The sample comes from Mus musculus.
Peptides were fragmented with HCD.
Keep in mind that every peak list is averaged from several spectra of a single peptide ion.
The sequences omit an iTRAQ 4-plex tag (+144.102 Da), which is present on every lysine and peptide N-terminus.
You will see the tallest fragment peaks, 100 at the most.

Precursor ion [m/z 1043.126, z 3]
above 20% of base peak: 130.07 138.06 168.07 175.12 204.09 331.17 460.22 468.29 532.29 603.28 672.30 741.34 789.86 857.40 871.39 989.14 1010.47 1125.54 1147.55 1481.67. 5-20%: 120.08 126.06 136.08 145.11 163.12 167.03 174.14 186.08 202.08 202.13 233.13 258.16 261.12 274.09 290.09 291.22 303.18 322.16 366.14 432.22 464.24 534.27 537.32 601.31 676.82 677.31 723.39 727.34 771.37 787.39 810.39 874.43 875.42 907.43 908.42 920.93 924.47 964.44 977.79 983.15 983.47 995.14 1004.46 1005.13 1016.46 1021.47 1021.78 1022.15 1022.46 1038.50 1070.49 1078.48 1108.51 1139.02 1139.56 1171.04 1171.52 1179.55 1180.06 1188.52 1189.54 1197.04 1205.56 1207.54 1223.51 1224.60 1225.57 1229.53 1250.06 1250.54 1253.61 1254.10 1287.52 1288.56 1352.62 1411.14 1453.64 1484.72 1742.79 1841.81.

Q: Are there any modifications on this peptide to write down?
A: Yes, the peptide carries phosphorylation on S20 and oxidation on M23.

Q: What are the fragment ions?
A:
120.08  F immonium
136.08  Y immonium
145.11  intact tag
174.14  a1
175.12  y1
202.08  internal-SN
202.13  b1
233.13  internal-PY-CO
258.16  y2-CH4SO
261.12  internal-PY
303.18  a2
322.16  y2
331.17  b2
432.22  a3
460.22  b3
464.24  b7²⁺
468.29  y4-CH4SO
532.29  y4
534.27  internal-DVRY
601.31  y5-H3PO4
603.28  b9²⁺
672.30  b5
676.82  b10²⁺
677.31  b10²⁺ M+1
741.34  b11²⁺
771.37  b6
787.39  y6-H3PO4
789.86  b12²⁺
871.39  b13²⁺
874.43  y7-H3PO4
875.42  y7-H3PO4 M+1
920.93  b14²⁺
964.44  b15²⁺
1010.47  precursor-H3PO4³⁺
1021.47  b16²⁺
1021.78  precursor-CH4SO³⁺
1022.46  y8-CH4SO
1078.48  b17²⁺
1179.55  y19-H3PO4²⁺
1180.06  y19-H3PO4²⁺ M+1
1188.52  b9-NH3
1189.54  y10-H3PO4
1205.56  b9
1223.51  y10-CH4SO
1287.52  y10
1352.62  b10
1481.67  b11

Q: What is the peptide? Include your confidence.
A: GEEPDVRYDFEPYVSNNSWS(ph)PIM(ox)R - firm

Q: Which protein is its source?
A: Rho GTPase-activating protein 45 (Arhgap45, Q3TBD2), residues 549 to 572.

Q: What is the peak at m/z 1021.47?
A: The m/z 1021.47 peak is b16²⁺, meaning the first 16 residues (GEEPDVRYDFEPYVSN), charge 2+.

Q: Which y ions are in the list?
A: y1, y2, y4 and y10.

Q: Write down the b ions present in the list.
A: b1, b2, b3, b5, b6, b7, b9, b10, b11, b12, b13, b14, b15, b16 and b17.